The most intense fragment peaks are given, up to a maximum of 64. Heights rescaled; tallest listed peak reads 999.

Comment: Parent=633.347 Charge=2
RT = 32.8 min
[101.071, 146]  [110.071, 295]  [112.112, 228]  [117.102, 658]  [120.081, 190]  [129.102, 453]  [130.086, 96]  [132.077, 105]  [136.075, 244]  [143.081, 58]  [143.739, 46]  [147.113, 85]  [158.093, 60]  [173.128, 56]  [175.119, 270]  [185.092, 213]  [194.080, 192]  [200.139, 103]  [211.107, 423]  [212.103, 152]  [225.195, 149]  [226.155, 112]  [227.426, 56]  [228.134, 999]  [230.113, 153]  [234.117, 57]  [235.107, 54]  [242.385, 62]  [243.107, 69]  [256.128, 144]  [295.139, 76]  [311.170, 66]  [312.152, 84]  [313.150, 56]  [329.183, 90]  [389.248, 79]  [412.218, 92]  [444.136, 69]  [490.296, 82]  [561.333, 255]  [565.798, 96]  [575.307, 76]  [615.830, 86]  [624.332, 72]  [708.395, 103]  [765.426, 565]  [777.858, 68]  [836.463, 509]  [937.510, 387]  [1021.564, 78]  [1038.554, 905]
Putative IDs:
1) VQTTAGFATTLR, probability 0.99
Elemental formula: C55H92N16O18
Calculated monoisotopic mass: 1264.6776 Da
Matched intensity: 60%
Cleavages seen: 9 of 11
Protein match: Phosphate carrier protein, mitochondrial (LOC103513298, A0A1S4EGC2)
Order not fixed by the main ion series: V1-Q2, T10-L11
Peak assignments: 175.119: y1+, 389.248: y3+, 490.296: y4+, 561.333: y5+, 708.395: y6+, 765.426: y7+, 836.463: y8+, 937.510: y9+, 1038.554: y10+, 228.134: b2+, 329.183: b3+, 158.093: y1-NH3+, 575.307: y11-NH3++, 211.107: b2-NH3+, 311.170: b3-H2O+, 312.152: b3-NH3+, 412.218: b4-H2O+, 200.139: a2+, 624.332: parent-H2O++, 212.103: int QT-H2O, 230.113: int QT, 101.071: imm(Q), 120.081: imm(F)

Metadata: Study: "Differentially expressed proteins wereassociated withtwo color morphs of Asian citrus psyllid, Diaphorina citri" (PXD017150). Sample: Diaphorina citri. The peptides come from proteins digested with trypsin. Data acquired on Q Exactive.